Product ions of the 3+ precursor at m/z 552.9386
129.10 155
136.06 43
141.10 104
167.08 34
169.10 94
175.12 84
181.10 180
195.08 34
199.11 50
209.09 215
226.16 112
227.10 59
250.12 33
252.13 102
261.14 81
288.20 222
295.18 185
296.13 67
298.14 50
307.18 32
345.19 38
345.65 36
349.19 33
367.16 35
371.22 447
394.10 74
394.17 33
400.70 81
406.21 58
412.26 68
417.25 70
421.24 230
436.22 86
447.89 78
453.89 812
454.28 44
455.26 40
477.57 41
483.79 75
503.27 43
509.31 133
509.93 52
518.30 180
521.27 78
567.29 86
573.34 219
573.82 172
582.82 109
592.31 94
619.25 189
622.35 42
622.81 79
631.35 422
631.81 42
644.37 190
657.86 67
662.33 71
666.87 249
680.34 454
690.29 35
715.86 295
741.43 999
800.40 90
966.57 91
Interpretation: EPAPES[+79.9663]PKPAGVEIR (near certain, 99%)
Intensity explained: 70%; Cleavages seen: 12 of 14; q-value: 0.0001; Taxon: Mus musculus; Neutral mass: 1655.794 Da; Stretches of unproven order: P7-K8, G11-V12
Peak labels: y7 at 741.43, y12+++ at 453.89, y12++ at 680.34, y7++ at 371.22, y12-H3PO4++ at 631.35, y13++ at 715.86, y13-H3PO4++ at 666.87, y2 at 288.20, y5 at 573.34, b2-H2O at 209.09, y6 at 644.37, int(PES[+79.9663]PK) at 619.25, y10-H3PO4++ at 518.30, int(PK) at 226.16, y11-H3PO4++ at 582.82, int(PA-CO) at 141.10, int(PA) at 169.10, y9 at 966.57, y10++ at 567.29, y1 at 175.12, y11-H2O++ at 622.81, y9++ at 483.79, int(PES[+79.9663]) at 394.10, y3 at 417.25, b2 at 227.10, y14+++ at 509.93, b3 at 298.14, a2 at 199.11, y11++ at 631.81, y13+++ at 477.57

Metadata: The sample under study is from Mus musculus. Recorded for this sample: material: cerebellar neural progenitor cells (primary culture); extract: phosphopeptides. Digestion enzyme: trypsin. The instrument used was LTQ Orbitrap Elite.